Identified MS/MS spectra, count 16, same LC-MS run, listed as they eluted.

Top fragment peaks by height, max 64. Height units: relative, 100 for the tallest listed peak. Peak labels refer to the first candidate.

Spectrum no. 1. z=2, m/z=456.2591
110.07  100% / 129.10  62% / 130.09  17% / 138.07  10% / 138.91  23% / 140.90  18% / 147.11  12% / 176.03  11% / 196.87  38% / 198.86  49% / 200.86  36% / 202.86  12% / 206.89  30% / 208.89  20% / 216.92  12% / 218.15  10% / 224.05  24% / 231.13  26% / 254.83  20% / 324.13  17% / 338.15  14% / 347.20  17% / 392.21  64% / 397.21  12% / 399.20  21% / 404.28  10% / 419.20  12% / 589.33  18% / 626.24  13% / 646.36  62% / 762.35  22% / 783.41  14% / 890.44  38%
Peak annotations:
347.20: y3+
589.33: y5+
646.36: y6+
783.41: y7+
392.21: y7++
110.07: Imm-H
Best candidate: KHGIEATR (highly likely)
Intensity explained: 32%; Order not shown by the fragments: I4-E5, A6-R8

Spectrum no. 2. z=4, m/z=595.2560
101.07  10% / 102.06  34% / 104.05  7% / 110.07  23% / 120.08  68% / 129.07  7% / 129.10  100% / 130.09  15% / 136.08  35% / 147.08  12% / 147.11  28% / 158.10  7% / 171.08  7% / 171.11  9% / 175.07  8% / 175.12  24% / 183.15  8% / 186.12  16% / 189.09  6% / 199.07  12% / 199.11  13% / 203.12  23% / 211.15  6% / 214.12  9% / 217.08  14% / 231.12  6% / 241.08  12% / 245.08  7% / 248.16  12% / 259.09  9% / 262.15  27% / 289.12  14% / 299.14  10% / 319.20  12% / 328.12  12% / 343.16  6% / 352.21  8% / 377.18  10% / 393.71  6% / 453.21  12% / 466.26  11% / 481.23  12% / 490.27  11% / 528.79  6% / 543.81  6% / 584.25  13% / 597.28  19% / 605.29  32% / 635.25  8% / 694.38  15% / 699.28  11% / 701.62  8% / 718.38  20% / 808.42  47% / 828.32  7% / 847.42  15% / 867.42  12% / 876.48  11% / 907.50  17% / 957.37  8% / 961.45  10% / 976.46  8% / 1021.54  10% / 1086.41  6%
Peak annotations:
175.12: y1+
453.21: y3+
584.25: y4+
699.28: y5+
828.32: y6+
957.37: y7+
1086.41: y8+
701.62: y17+++
102.06: Imm-E
104.05: Imm-M
110.07: Imm-H
120.08: Imm-F
136.08: Imm-Y
Best candidate: FKDETDHGFSKEEEDMYDR (highly likely)
Intensity explained: 26%; Order not shown by the fragments: F1-K2, D3-K11, Y17-D18

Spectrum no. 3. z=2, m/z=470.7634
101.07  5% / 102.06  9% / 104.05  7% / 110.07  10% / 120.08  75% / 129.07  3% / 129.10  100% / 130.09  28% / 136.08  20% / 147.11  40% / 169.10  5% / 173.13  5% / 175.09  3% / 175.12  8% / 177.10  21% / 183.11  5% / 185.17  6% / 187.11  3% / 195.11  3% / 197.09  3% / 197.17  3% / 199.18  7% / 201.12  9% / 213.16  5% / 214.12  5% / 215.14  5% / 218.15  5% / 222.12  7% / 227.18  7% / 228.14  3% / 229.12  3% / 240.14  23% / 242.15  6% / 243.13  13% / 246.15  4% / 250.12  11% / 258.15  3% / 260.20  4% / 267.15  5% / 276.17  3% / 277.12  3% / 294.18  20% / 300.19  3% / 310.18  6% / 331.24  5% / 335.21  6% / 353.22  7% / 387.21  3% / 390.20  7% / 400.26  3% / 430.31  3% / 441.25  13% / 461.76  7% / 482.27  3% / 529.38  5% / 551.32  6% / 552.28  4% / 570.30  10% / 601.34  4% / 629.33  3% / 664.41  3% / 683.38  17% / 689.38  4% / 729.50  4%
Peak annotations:
147.11: y1+
294.18: y2+
441.25: y3+
570.30: y4+
683.38: y5+
258.15: b2+
129.10: y1-H2O+
130.09: y1-NH3+
276.17: y2-H2O+
240.14: b2-H2O+
353.22: b3-H2O+
482.27: b4-H2O+
629.33: b5-H2O+
102.06: a1+
461.76: p-H2O++
215.14: LE-CO internal
243.13: LE internal
277.12: EF internal
390.20: LEF internal
120.08: Imm-F
Best candidate: EKLEFFK (almost certain)
Intensity explained: 61%; Order not shown by the fragments: E1-K2

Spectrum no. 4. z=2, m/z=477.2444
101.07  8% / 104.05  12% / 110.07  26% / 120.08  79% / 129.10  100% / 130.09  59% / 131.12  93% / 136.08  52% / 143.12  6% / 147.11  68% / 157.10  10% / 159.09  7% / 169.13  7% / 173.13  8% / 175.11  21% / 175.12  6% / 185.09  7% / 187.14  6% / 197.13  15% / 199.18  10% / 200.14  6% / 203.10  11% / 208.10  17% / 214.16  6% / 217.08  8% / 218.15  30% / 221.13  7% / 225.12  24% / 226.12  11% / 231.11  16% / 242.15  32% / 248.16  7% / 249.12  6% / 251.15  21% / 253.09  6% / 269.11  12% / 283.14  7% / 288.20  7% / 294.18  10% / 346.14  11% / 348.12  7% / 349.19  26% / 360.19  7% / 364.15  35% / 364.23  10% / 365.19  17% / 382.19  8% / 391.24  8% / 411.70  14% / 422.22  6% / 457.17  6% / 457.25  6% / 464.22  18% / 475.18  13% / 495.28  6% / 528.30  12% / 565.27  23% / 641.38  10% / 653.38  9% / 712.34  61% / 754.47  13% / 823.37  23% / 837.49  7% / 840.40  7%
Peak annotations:
147.11: y1+
218.15: y2+
349.19: y3+
464.22: y4+
565.27: y5+
712.34: y6+
840.40: y7+
242.15: b2+
129.10: y1-H2O+
130.09: y1-NH3+
200.14: y2-H2O+
823.37: y7-NH3+
411.70: y7-H2O++
225.12: b2-NH3+
214.16: a2+
346.14: FTD-H2O internal
348.12: TDM internal
364.15: FTD internal
101.07: Imm-Q
104.05: Imm-M
120.08: Imm-F
Best candidate: LQFTDMAK (almost certain)
Intensity explained: 54%; Order not shown by the fragments: none

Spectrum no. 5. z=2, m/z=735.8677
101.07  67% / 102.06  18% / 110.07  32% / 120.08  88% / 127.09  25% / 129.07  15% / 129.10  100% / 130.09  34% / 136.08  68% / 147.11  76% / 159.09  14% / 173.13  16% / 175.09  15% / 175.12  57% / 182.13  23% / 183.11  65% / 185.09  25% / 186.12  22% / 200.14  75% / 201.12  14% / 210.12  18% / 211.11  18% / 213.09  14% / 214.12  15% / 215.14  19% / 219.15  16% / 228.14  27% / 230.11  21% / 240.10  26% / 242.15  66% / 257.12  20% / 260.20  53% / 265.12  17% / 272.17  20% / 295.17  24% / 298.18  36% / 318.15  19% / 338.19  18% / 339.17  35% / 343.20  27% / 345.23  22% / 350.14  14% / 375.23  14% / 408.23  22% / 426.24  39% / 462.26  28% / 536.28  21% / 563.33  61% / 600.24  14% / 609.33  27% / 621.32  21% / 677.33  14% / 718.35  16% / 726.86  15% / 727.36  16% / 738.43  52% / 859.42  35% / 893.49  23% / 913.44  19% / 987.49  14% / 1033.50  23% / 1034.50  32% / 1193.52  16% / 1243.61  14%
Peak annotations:
147.11: y1+
260.20: y2+
375.23: y3+
462.26: y4+
609.33: y5+
859.42: y7+
987.49: y8+
1243.61: y10+
228.14: b2+
129.10: y1-H2O+
130.09: y1-NH3+
210.12: b2-H2O+
211.11: b2-NH3+
338.19: b3-H2O+
339.17: b3-NH3+
1193.52: b10-H2O+
101.07: a1+
200.14: a2+
726.86: p-H2O++
350.14: FSD internal
120.08: Imm-F
136.08: Imm-Y
727.36: p-H2O++ 13C
Best candidate: QVQQQSYFSDIK (almost certain)
Intensity explained: 45%; Order not shown by the fragments: Q1-V2, S6-Y7

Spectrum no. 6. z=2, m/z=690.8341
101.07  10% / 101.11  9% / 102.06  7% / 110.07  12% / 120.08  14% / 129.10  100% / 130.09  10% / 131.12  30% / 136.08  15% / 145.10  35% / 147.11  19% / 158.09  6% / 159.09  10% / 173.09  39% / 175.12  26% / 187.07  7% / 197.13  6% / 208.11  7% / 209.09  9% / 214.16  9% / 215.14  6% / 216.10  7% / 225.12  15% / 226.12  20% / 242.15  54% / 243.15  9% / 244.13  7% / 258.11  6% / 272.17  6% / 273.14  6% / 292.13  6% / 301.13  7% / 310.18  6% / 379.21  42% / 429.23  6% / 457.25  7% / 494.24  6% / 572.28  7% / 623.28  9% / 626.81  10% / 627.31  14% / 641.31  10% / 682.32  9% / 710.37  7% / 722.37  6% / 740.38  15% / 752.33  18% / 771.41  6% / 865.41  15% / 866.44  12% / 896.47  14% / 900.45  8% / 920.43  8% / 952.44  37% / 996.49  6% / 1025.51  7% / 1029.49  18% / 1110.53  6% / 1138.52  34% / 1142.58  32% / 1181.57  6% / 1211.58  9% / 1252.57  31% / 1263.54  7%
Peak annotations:
175.12: y1+
379.21: y3+
494.24: y4+
623.28: y5+
752.33: y6+
865.41: y7+
952.44: y8+
1138.52: y9+
1252.57: y10+
429.23: b3+
158.09: y1-NH3+
226.12: b2-NH3+
740.38: b6-H2O+
101.11: a1+
682.32: p-NH3++
102.06: Imm-E
120.08: Imm-F
159.09: Imm-W
Best candidate: KNWSIEEDGFR (almost certain)
Intensity explained: 33%; Order not shown by the fragments: G9-F10

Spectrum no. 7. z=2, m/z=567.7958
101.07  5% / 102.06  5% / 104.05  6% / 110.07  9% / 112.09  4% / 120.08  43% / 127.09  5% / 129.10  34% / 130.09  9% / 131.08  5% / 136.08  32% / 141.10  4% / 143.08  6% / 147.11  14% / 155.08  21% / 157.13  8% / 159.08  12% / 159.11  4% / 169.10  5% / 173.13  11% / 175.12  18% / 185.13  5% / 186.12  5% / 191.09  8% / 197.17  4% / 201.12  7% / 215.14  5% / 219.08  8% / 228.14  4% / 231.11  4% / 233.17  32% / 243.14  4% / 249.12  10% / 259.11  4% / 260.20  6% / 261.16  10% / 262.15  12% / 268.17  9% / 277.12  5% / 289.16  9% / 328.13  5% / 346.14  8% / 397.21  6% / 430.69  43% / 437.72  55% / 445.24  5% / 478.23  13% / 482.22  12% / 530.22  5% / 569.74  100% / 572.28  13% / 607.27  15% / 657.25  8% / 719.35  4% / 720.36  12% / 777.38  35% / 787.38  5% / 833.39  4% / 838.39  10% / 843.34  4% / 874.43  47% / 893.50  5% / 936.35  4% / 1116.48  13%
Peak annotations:
175.12: y1+
262.15: y2+
478.23: y4+
607.27: y5+
720.36: y6+
777.38: y7+
874.43: y8+
437.72: y8++
261.16: b2+
233.17: a2+
268.17: PGL internal
397.21: PGLE internal
102.06: Imm-E
112.09: Imm-R-NH3
120.08: Imm-F
Best candidate: IFPGLESESR (almost certain)
Intensity explained: 38%; Order not shown by the fragments: I1-F2, S7-E8

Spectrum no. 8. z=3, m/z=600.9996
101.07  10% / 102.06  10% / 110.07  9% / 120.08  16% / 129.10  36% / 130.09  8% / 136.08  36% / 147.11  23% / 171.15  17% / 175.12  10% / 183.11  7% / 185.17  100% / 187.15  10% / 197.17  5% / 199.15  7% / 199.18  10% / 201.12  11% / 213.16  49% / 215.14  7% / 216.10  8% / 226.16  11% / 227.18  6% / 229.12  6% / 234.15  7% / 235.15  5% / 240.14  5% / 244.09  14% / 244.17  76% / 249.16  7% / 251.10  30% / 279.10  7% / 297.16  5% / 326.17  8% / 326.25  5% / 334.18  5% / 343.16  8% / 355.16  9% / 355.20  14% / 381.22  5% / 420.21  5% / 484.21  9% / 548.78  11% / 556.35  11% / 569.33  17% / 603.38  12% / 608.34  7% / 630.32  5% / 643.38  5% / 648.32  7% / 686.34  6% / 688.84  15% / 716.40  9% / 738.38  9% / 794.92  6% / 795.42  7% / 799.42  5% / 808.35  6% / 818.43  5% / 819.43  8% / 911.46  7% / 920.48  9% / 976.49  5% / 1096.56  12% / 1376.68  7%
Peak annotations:
147.11: y1+
244.17: y2+
569.33: y5+
716.40: y6+
1376.68: y12+
688.84: y12++
738.38: y13++
794.92: y14++
213.16: b2+
326.25: b3+
129.10: y1-H2O+
130.09: y1-NH3+
226.16: y2-H2O+
355.20: y3-H2O+
819.43: b15-NH3++
185.17: a2+
199.18: II-CO internal
201.12: VE-CO internal
216.10: NE-CO internal
227.18: II internal
229.12: VE internal
244.09: NE internal
326.17: PVE internal
102.06: Imm-E
120.08: Imm-F
795.42: y14++ 13C
Best candidate: VIIVSSDNEKFPVEPK (highly likely)
Intensity explained: 59%; Order not shown by the fragments: V1-I2, S5-K10, P12-E14

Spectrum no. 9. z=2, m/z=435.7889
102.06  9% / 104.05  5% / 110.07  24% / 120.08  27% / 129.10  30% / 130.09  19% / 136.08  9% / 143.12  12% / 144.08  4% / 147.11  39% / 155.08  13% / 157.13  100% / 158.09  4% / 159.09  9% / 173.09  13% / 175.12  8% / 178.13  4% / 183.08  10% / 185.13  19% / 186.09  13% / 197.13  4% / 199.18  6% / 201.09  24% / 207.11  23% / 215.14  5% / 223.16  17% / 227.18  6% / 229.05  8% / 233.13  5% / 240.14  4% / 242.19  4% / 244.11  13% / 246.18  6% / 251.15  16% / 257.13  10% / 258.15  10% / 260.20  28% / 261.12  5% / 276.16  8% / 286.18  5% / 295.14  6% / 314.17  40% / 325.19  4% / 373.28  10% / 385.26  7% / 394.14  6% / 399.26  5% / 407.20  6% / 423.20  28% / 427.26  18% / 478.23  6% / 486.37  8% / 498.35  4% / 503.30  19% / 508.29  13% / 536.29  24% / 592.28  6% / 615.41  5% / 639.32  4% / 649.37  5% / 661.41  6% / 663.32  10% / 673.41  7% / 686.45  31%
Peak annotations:
147.11: y1+
260.20: y2+
373.28: y3+
486.37: y4+
615.41: y5+
686.45: y6+
185.13: b2+
129.10: y1-H2O+
130.09: y1-NH3+
242.19: y2-H2O+
157.13: a2+
314.17: IAE internal
427.26: IAEI internal
102.06: Imm-E
Best candidate: AIAEILLK (almost certain)
Intensity explained: 42%; Order not shown by the fragments: A1-I2

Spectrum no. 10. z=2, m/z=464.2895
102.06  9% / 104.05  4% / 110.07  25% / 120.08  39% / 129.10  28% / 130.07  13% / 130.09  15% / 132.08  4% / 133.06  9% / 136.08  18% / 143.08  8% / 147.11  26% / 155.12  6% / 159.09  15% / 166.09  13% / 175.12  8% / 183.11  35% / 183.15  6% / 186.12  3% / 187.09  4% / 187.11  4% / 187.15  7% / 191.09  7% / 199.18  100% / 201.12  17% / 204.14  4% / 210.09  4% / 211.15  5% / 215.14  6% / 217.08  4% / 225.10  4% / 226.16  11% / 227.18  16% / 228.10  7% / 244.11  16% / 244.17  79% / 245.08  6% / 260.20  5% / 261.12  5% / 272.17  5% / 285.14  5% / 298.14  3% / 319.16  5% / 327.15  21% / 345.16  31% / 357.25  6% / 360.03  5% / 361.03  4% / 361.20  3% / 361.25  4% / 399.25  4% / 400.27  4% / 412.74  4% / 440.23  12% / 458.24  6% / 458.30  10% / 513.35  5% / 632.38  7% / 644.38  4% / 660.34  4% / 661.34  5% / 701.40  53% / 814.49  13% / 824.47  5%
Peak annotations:
147.11: y1+
244.17: y2+
357.25: y3+
458.30: y4+
644.38: y5+
701.40: y6+
814.49: y7+
227.18: b2+
129.10: y1-H2O+
130.09: y1-NH3+
226.16: y2-H2O+
199.18: a2+
183.15: LP-CO internal
187.15: TL-CO internal
211.15: LP internal
215.14: TL internal
244.11: GW internal
327.15: GWT-H2O internal
345.16: GWT internal
458.24: IGWT internal
159.09: Imm-W
Best candidate: IIGWTLPK (almost certain)
Intensity explained: 58%; Order not shown by the fragments: none

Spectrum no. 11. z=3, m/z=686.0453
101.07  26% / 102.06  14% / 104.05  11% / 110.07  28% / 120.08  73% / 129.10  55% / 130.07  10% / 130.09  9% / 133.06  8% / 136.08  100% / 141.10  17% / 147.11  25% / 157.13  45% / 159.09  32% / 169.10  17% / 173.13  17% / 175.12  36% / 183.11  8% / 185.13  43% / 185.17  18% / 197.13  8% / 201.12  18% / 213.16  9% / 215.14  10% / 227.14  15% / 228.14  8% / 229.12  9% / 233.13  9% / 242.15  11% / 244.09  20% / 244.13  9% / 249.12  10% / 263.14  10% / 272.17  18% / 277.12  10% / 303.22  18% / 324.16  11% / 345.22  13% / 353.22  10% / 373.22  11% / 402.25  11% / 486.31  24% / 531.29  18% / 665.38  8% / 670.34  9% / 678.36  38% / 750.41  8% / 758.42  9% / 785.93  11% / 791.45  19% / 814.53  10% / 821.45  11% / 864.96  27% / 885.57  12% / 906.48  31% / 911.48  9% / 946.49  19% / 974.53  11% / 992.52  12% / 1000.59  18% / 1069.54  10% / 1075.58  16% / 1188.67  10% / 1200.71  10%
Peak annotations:
175.12: y1+
486.31: y4+
1000.59: y9+
1200.71: y11+
665.38: y12++
758.42: y13++
185.13: b2+
157.13: a2+
101.07: Imm-Q
102.06: Imm-E
159.09: Imm-W
Best candidate: LALDQWETVDASLKPTLR (highly likely)
Intensity explained: 22%; Order not shown by the fragments: L1-A2, L3-Q5, T8-V9, D10-K14, P15-L17

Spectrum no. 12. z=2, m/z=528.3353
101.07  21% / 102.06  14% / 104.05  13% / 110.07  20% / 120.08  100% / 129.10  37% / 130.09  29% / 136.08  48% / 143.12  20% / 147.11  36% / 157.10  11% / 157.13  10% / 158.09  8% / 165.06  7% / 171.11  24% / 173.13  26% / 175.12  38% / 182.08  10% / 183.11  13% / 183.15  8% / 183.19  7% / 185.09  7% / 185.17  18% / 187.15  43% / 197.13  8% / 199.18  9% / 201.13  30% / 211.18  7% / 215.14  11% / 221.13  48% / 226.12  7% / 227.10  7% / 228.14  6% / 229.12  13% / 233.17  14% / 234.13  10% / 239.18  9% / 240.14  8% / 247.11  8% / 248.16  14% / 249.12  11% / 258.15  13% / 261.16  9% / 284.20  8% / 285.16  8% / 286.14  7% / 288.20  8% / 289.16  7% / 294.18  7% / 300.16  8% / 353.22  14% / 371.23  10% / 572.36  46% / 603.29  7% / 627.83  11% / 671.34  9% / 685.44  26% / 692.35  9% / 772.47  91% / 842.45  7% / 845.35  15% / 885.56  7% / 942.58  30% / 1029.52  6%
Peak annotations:
175.12: y1+
288.20: y2+
572.36: y5+
685.44: y6+
772.47: y7+
885.56: y8+
942.58: y9+
171.11: b2+
284.20: b3+
371.23: b4+
158.09: y1-NH3+
353.22: b4-H2O+
143.12: a2+
240.14: GIS-H2O internal
258.15: GIS internal
285.16: LGN internal
Best candidate: LGISLGNLIR (almost certain)
Intensity explained: 31%; Order not shown by the fragments: G6-L8

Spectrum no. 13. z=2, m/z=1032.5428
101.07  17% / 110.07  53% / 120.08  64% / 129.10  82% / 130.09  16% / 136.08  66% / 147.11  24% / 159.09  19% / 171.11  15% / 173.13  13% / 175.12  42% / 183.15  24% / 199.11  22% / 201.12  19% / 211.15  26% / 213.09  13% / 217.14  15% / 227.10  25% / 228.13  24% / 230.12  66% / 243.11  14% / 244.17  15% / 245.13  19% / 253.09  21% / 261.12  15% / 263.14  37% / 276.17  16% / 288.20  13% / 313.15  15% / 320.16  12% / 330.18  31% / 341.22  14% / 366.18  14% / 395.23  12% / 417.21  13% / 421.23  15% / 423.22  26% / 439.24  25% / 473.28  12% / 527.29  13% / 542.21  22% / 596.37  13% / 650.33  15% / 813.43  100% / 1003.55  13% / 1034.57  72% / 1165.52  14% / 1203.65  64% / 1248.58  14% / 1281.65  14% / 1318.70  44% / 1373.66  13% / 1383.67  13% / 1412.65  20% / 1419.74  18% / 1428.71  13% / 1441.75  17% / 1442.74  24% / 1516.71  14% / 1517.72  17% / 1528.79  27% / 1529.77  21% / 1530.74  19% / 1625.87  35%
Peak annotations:
175.12: y1+
288.20: y2+
1203.65: y10+
1528.79: y13+
1625.87: y14+
813.43: y14++
276.17: b2+
439.24: b3+
421.23: b3-H2O+
423.22: PPEV internal
101.07: Imm-Q
120.08: Imm-F
136.08: Imm-Y
Best candidate: FKYPPEVPATQFIEEIR (highly likely)
Intensity explained: 31%; Order not shown by the fragments: F1-K2, P5-V7, P8-E15

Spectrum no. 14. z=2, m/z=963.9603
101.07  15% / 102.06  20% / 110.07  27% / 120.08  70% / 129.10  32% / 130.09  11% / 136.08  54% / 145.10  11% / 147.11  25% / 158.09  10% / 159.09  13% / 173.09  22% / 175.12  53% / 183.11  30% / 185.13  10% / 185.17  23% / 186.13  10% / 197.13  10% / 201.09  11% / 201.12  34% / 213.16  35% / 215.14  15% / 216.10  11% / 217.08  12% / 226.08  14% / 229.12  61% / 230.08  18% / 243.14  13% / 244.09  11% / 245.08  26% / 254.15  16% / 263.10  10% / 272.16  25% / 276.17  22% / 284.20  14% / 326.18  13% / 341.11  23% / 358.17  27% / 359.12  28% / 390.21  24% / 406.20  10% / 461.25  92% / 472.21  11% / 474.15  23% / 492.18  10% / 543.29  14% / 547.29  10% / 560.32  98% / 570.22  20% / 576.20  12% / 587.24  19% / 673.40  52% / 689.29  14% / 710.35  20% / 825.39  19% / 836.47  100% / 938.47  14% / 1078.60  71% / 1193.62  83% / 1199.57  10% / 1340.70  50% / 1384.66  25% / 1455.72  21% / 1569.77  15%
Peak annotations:
175.12: y1+
276.17: y2+
390.21: y3+
461.25: y4+
560.32: y5+
673.40: y6+
836.47: y7+
1078.60: y9+
1193.62: y10+
1340.70: y11+
1455.72: y12+
1569.77: y13+
229.12: b2+
358.17: b3+
472.21: b4+
587.24: b5+
158.09: y1-NH3+
543.29: y5-NH3+
570.22: b5-NH3+
201.12: a2+
185.17: IV-CO internal
213.16: IV internal
215.14: LE-CO internal
216.10: NT internal
217.08: DE-CO internal
226.08: EN-H2O internal
230.08: ND internal
243.14: LE internal
244.09: EN internal
245.08: DE internal
263.10: DF internal
284.20: IVA internal
341.11: DEN-H2O internal
359.12: DEN internal
406.20: LEY internal
474.15: DEND internal
492.18: NDFD internal
102.06: Imm-E
120.08: Imm-F
136.08: Imm-Y
Best candidate: LDENDFDLEYIVANTR (almost certain)
Intensity explained: 76%; Order not shown by the fragments: L1-D2, L8-E9

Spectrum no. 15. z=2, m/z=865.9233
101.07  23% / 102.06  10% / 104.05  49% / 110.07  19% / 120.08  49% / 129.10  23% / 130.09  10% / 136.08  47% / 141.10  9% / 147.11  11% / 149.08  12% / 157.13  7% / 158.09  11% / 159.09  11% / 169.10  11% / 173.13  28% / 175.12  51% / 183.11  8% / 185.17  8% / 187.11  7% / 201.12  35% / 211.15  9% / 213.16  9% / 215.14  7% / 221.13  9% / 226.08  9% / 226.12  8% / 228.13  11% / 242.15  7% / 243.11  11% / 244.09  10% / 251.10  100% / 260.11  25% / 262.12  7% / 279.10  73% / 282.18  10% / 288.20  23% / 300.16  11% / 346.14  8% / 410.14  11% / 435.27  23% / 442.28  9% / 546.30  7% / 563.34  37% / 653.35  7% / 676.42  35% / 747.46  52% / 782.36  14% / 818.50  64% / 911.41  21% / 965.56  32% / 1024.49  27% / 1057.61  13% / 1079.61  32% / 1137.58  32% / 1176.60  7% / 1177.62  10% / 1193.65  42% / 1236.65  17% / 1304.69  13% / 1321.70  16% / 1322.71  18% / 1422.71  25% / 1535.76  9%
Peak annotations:
175.12: y1+
288.20: y2+
435.27: y3+
563.34: y4+
676.42: y5+
747.46: y6+
818.50: y7+
965.56: y8+
1079.61: y9+
1193.65: y10+
1321.70: y11+
279.10: b2+
410.14: b3+
158.09: y1-NH3+
546.30: y4-NH3+
1304.69: y11-NH3+
251.10: a2+
242.15: IQ internal
243.11: QN internal
260.11: MQ internal
262.12: NF internal
101.07: Imm-Q
104.05: Imm-M
120.08: Imm-F
136.08: Imm-Y
1322.71: y11+ 13C
Best candidate: DYMQNNFAAIQFLR (almost certain)
Intensity explained: 63%; Order not shown by the fragments: D1-Y2

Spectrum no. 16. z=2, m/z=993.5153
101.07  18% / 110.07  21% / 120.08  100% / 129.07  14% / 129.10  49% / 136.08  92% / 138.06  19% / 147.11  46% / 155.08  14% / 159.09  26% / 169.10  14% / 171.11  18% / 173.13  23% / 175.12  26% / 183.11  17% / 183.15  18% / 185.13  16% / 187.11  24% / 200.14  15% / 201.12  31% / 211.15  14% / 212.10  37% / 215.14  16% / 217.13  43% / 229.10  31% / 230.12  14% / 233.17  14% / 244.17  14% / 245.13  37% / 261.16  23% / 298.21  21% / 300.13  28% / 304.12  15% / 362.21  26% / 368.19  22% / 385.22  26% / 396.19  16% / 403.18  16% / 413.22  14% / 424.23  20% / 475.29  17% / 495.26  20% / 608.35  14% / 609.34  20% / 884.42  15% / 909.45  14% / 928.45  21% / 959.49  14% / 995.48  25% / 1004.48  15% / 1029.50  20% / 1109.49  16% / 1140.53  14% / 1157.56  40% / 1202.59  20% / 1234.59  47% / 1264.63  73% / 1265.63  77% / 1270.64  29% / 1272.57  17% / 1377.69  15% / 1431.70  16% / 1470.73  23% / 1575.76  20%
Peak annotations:
175.12: y1+
609.34: y5+
928.45: y8+
1029.50: y9+
1157.56: y10+
1270.64: y11+
201.12: b2+
403.18: b4+
1377.69: b13+
1140.53: y10-NH3+
183.11: b2-H2O+
173.13: a2+
304.12: TSD internal
101.07: Imm-Q
120.08: Imm-F
136.08: Imm-Y
Best candidate: VTSDISLIQTGFDIASYR (almost certain)
Intensity explained: 30%; Order not shown by the fragments: V1-T2, S3-D4, I5-L7, G11-D13, I14-Y17

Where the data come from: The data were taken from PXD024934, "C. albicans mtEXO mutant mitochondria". Organism: Candida albicans. Proteins were subjected to digestion with trypsin. MS2 spectra: HCD, acquired on LTQ Orbitrap Elite.